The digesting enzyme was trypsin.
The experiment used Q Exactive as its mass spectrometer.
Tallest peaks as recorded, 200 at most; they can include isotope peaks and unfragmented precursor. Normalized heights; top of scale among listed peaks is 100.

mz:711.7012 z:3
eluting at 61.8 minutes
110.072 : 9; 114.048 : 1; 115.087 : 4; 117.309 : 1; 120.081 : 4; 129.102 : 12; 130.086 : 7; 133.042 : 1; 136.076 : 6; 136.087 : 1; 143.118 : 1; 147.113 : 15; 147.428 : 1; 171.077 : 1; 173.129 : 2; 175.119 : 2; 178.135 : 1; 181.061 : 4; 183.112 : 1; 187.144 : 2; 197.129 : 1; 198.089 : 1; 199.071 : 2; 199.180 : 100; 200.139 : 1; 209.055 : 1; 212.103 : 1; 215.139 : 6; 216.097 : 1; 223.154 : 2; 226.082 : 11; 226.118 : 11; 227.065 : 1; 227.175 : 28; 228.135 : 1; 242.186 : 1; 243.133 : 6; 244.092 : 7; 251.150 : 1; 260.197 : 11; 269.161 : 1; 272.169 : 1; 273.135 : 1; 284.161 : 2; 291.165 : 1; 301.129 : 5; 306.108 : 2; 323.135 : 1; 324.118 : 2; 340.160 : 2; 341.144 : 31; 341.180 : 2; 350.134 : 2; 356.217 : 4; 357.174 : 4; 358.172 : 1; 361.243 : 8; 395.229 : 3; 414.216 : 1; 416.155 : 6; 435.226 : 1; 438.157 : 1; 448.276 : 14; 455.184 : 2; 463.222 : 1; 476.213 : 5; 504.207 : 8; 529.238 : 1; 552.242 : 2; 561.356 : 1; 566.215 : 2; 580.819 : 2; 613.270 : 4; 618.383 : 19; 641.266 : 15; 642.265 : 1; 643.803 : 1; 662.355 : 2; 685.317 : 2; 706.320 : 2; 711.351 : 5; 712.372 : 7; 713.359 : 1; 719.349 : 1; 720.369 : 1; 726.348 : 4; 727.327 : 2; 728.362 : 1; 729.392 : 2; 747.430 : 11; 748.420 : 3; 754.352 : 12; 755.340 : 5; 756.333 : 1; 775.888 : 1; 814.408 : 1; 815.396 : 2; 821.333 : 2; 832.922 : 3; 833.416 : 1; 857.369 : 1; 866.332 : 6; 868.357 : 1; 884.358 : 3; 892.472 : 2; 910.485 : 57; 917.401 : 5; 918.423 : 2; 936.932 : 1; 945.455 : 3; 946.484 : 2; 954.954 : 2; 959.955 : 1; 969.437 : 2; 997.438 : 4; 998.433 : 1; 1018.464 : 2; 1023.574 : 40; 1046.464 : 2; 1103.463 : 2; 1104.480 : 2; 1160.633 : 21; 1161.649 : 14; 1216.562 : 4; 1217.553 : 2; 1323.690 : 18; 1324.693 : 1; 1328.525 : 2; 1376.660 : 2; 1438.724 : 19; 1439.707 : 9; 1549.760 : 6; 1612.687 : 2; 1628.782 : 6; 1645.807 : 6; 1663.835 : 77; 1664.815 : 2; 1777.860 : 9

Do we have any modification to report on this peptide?
No modification to report.

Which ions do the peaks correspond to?
147.11 y(1) +K; 260.20 y(2) +L; 361.24 y(3) +T; 448.28 y(4) +S; 561.36 y(5) +L; 618.38 y(6) +G; 747.43 y(7) +E; 910.49 y(8) +Y; 1023.57 y(9) +I; 1160.63 y(10) +H; 580.82 y(10)^2; 1323.69 y(11) +Y; 662.36 y(11)^2; 1438.72 y(12) +D; 1663.84 y(14) +PQ; 1777.86 y(15) +N; 227.18 b(2) +II; 356.22 b(3) +E; 129.10 y(1)-H2O; 130.09 y(1)-NH3; 242.19 y(2)-H2O; 892.47 y(8)-H2O; 1549.76 y(13)-NH3; 1645.81 y(14)-H2O; 945.46 y(16)-NH3^2; 685.32 b(11)-NH3^2; 199.18 a(2); 187.14 TL-CO internal; 197.13 TL-H2O internal; 212.10 NP internal; 215.14 TL internal; 216.10 EN-CO internal; 223.15 HI-CO internal; 226.08 EN-H2O internal; 226.12 PQ internal; 243.13 IE internal; 244.09 EN internal; 251.15 HI internal; 273.14 YH-CO internal; 301.13 YH internal; 323.14 ENP-H2O internal; 340.16 NPQ internal; 341.14 ENP internal; 350.13 YEG internal; 357.17 IEN internal; 414.22 YHI internal; 416.16 DYH internal; 463.22 IYEG internal; 504.21 PQDY internal; 529.24 DYHI internal; 641.27 PQDYH internal; 754.35 PQDYHI internal; 110.07 imm(H); 136.08 imm(Y); 642.27 PQDYH internal 13C; 1324.69 y(11) 13C

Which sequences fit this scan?
IIENPQDYHIYEGLSTLK
Confidence: very strong, 99%

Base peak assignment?
The ion observed at m/z 199.180 is a(2). It represents the first 2 residues (II), charge 1+, minus CO.

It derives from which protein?
Sarcalumenin isoform X1 (LOC100576703, A0A7M7L6D1), residues 792 to 809.

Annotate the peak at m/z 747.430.
m/z 747.430 is assigned as y(7), that is, the last 7 residues (EGLSTLK), charge 1+.